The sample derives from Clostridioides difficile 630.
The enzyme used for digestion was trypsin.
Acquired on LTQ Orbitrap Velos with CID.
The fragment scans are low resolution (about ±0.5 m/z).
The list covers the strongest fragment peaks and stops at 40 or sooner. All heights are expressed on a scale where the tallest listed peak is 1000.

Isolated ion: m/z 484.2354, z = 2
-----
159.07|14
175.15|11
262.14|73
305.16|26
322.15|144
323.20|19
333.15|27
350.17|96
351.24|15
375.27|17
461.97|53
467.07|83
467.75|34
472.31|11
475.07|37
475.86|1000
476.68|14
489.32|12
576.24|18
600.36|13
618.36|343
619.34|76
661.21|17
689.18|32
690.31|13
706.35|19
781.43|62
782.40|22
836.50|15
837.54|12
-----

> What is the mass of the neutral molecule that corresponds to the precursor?
Multiplying (m/z − 1.00728) by 2 gives a neutral mass of 966.456 Da.

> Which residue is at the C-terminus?
Residue: arginine (R).

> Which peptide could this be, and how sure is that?
WYENISR
Confidence: 0.99

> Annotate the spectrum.
175.15 y1, 262.14 y2, 322.15 a2, 333.15 b2-NH3, 350.17 b2, 351.24 b2 M+1, 375.27 y3, 618.36 y5, 619.34 y5 M+1, 689.18 b5-NH3, 690.31 b5-NH3 M+1, 706.35 b5, 781.43 y6, 782.40 y6 M+1

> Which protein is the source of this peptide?
(R)-2-hydroxyisocaproyl-CoA dehydratase alpha subunit (hadB, Q5U924), residues 123 to 129 (not unique: other genes encoding it, 2).

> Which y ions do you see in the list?
y1, y2, y3, y5 and y6.

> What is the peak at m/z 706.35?
Peak m/z 706.35 -> b5: the first 5 residues (WYENI), charge 1+.

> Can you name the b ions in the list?
b2 and b5.